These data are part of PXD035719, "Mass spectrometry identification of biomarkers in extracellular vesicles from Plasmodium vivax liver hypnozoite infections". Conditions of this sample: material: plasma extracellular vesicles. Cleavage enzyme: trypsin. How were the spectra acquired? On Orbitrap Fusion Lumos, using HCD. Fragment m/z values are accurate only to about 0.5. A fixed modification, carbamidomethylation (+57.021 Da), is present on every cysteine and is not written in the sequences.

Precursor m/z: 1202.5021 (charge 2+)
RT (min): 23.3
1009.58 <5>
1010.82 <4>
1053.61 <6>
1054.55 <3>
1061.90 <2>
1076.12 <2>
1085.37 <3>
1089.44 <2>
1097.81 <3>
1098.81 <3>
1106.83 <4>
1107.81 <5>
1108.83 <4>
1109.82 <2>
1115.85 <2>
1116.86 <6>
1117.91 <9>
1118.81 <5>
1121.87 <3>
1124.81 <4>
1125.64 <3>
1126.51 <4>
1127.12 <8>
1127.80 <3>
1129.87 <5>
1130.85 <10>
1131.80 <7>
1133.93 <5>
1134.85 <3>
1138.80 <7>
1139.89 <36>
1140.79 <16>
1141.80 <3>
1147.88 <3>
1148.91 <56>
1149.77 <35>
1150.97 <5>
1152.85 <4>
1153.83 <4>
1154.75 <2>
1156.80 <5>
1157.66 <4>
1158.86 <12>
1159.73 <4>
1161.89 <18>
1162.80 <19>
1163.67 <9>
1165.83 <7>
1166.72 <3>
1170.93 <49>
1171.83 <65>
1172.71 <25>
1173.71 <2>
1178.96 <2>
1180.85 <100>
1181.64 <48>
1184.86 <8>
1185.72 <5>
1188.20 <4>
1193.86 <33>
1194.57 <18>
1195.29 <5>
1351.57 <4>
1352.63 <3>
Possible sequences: unassigned
Precursor neutral mass: 2402.990 Da